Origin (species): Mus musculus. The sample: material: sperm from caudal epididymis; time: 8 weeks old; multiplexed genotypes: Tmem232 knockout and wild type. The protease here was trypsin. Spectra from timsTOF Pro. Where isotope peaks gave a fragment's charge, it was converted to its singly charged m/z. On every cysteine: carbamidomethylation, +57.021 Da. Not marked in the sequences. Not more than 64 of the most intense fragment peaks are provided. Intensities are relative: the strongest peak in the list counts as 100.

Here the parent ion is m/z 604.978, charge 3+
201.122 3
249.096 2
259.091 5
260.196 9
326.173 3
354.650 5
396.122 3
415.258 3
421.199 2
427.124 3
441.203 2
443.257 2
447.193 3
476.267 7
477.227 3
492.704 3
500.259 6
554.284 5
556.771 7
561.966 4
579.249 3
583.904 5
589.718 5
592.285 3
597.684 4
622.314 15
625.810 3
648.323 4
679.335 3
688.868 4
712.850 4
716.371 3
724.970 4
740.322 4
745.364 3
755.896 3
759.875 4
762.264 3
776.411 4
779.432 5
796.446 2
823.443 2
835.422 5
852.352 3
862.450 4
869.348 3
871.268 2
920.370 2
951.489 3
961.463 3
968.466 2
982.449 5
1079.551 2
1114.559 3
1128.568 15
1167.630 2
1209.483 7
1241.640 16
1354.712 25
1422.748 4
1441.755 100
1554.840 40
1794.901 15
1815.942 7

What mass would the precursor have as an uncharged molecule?
Applying (m/z − 1.00728) × 3 yields 1811.912 Da.

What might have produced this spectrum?
EEISLLEHEKESELK
Confidence: 99%

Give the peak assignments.
int(IS) 201.12; b2 259.09; y2 260.20; b4-H2O 441.20; y4 476.27; y8++ 500.26; b5-H2O 554.28; y14+++ 561.97; b12++ 712.85; y6-NH3 716.37; y7 862.45; b8 951.49; y9 1128.57; y10 1241.64; y11 1354.71; y12 1441.76; y13 1554.84